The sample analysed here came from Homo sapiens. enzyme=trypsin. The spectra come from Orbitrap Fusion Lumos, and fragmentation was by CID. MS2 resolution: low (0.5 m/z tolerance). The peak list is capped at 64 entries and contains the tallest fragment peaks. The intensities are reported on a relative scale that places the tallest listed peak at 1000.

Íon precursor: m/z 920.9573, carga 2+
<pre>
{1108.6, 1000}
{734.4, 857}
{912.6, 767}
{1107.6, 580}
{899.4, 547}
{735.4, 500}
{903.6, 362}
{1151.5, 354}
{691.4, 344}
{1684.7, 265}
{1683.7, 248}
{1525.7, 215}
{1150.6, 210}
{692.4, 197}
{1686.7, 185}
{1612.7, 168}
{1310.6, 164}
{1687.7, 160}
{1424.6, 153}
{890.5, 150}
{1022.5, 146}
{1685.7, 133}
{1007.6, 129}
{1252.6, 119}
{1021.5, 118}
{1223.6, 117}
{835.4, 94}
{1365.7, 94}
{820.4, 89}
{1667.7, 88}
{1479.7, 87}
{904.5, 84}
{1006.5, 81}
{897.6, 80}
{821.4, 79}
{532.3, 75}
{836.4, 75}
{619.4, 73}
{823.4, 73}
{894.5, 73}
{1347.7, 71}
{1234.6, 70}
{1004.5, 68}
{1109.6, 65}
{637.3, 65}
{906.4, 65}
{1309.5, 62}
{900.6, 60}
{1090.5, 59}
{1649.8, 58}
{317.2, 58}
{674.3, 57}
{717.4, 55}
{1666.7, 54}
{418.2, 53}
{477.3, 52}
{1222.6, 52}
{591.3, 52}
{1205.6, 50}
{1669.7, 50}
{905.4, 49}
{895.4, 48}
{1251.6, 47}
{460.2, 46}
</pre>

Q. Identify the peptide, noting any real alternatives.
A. (+229.16)-STNSDTSVETLNSTR (firm)

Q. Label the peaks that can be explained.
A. b5 (734.4); y10 (1107.6); b5+i (735.4); y6 (691.4); b9 (1150.6); y6+i (692.4); b8 (1021.5); a10 (1223.6); b6 (835.4); y7 (820.4); y9 (1006.5); b3 (532.3); b4 (619.4); a7 (894.5); b11-NH3 (1347.7); b10-NH3 (1234.6); b8-NH3 (1004.5); y12 (1309.5); y10-NH3 (1090.5); b14-NH3 (1649.8); b1 (317.2); y6-NH3 (674.3); b5-NH3 (717.4); b14 (1666.7); b2 (418.2); y4 (477.3); y11 (1222.6); a4 (591.3); y11-NH3 (1205.6); b10 (1251.6)